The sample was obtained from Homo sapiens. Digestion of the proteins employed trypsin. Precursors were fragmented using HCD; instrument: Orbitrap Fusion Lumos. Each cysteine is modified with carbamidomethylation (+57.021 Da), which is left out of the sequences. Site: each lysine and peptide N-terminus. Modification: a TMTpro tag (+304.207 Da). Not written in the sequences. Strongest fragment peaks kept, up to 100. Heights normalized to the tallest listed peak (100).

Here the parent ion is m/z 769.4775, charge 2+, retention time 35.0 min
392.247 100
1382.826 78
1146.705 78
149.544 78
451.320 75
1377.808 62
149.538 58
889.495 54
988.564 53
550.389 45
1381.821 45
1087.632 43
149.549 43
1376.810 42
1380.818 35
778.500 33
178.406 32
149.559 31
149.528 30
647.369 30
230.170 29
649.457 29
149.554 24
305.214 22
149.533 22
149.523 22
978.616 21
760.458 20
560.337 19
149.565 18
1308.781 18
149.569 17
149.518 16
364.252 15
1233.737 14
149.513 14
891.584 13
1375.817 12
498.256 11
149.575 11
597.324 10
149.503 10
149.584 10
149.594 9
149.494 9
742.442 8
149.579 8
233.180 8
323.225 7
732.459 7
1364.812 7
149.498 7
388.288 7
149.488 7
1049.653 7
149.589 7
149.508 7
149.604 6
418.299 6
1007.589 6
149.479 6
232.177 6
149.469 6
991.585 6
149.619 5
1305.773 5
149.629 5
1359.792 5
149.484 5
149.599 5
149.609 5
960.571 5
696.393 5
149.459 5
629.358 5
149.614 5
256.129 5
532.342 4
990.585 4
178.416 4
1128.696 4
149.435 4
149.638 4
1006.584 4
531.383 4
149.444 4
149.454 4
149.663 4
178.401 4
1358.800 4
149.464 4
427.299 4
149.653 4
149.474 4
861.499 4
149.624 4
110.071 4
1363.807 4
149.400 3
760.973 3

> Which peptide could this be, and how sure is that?
SPASIEVVK, probability 99%

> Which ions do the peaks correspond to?
256.129 [PAS internal] | 305.214 [tag ion] | 364.252 [a1] | 392.247 [b1] | 451.320 [y1] | 498.256 [PASIE internal] | 532.342 [a3] | 550.389 [y2] | 560.337 [b3] | 597.324 [PASIEV internal] | 629.358 [b4-H2O] | 647.369 [b4] | 649.457 [y3] | 732.459 [a5] | 742.442 [b5-H2O] | 760.458 [b5] | 778.500 [y4] | 861.499 [a6] | 889.495 [b6] | 891.584 [y5] | 960.571 [a7] | 978.616 [y6] | 988.564 [b7] | 1049.653 [y7] | 1087.632 [b8] | 1128.696 [y8-H2O] | 1146.705 [y8]

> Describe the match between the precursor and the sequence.
Against the calculated m/z of 769.4759, the error is +2.1 ppm.